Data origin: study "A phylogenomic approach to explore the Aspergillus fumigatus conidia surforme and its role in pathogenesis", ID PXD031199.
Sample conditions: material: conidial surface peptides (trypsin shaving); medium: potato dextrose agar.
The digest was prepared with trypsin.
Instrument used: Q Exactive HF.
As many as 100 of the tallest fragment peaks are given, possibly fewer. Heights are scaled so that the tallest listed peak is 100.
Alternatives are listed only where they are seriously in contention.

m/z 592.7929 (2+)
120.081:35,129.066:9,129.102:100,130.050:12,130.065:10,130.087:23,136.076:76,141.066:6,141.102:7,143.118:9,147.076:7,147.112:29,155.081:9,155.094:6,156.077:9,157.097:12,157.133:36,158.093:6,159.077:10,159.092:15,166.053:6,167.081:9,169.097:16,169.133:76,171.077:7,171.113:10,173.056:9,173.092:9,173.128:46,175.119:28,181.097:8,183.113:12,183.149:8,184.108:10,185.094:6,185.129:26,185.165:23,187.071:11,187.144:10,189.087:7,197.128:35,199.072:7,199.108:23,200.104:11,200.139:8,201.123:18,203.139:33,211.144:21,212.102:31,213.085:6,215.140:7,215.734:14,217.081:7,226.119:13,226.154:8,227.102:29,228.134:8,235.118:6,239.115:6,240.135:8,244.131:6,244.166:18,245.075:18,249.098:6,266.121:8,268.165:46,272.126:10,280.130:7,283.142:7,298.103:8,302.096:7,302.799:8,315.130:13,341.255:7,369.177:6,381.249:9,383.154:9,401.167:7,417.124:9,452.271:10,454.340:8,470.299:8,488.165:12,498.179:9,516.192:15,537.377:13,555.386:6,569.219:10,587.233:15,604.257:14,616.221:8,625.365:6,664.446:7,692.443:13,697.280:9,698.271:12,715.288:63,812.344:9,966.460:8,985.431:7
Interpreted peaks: 203.139 y2 +LA; 470.299 y5 +PVA; 157.097 b2 +VG; 272.126 b3 +D; 401.167 b4 +E; 516.192 b5 +D; 587.233 b6 +A; 715.288 b7 +Q; 812.344 b8 +P; 185.129 y2-H2O; 383.154 b4-H2O; 498.179 b5-H2O; 569.219 b6-H2O; 697.280 b7-H2O; 698.271 b7-NH3; 129.102 a2; 244.131 a3; 268.165 int. PVA; 302.096 int. GDE; 315.130 int. DAQ; 381.249 int. PVAL; 417.124 int. GDED
Possible peptides:
1) VGDEDAQPVALA, very strong
Mods: none
Theoretical neutral mass: 1183.5721 Da
Error: -0.7 ppm
Bonds covered: 8 of 11
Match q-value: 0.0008
Neutral mass: 1183.571 Da
Stretches of unproven order: V1-G2, V9-A10, L11-A12